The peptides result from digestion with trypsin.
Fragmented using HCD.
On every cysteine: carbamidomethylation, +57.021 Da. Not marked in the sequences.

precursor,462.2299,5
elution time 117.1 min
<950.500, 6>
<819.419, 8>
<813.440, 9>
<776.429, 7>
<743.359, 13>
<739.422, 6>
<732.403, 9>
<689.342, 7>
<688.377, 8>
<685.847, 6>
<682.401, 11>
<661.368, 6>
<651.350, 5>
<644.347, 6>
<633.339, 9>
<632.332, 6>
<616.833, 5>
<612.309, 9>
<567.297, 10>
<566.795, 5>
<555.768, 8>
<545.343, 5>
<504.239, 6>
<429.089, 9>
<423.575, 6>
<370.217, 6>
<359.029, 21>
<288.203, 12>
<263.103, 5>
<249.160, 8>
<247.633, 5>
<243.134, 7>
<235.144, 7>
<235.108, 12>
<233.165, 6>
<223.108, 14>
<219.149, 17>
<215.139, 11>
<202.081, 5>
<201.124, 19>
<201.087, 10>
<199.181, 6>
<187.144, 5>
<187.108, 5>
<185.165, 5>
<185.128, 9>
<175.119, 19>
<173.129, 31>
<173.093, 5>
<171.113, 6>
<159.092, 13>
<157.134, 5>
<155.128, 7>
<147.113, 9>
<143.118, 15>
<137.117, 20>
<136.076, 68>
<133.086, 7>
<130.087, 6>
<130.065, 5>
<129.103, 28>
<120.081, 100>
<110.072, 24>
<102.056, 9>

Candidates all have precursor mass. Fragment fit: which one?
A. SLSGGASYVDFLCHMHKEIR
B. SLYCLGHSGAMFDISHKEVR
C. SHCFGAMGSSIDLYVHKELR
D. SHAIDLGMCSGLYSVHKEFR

SLSGGASYVDFLCHMHKEIR, labeled A. Totals of matched b and y ions: 11 for A, 2 for B, 4 for C and 1 for D.

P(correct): 99%
Identified fragments:
imm E	102.06
imm H	110.07
imm F	120.08
imm Y	136.08
a2	173.13
y1	175.12
b2	201.12
int SGG	202.08
int EI-CO	215.14
int DF-CO	235.11
int EI	243.13
int DF	263.10
y2	288.20
y4	545.34
y8(2+)	555.77
y9(2+)	612.31
y5	682.40
y10(2+)	685.85
y11(2+)	743.36
y6	813.44
y7	950.50